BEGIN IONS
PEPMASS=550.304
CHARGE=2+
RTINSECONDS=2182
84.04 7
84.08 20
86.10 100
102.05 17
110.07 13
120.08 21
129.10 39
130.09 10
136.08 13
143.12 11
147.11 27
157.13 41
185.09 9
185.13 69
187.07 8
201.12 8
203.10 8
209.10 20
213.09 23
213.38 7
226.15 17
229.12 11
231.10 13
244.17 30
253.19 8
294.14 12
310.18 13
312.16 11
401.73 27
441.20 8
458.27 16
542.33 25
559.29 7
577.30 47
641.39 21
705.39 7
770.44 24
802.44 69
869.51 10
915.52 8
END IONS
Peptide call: ETVEVANLPK
How sure: 0.99
Other possibilities: none found
PTMs: none | Monoisotopic mass: 1098.5921 Da | Intensity explained: 48% | Cleavages seen: 6 of 9 | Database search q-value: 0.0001 | Precursor neutral mass: 1098.593 Da
Identified fragments: 84.04 [E-H2O immonium]; 84.08 [K-NH3 immonium]; 86.10 [L/I immonium]; 102.05 [a(1)]; 129.10 [y(1)-H2O]; 130.09 [y(1)-NH3]; 147.11 [y(1)]; 203.10 [a(2)]; 213.09 [b(2)-H2O]; 226.15 [y(2)-H2O]; 231.10 [b(2)]; 244.17 [y(2)]; 312.16 [b(3)-H2O]; 441.20 [b(4)-H2O]; 542.33 [y(5)]; 641.39 [y(6)]; 770.44 [y(7)]; 869.51 [y(8)]

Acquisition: The sample derives from Maribacter sp. MAR_2009_72. The digestion used trypsin. How were the spectra acquired? On Q Exactive HF, using HCD.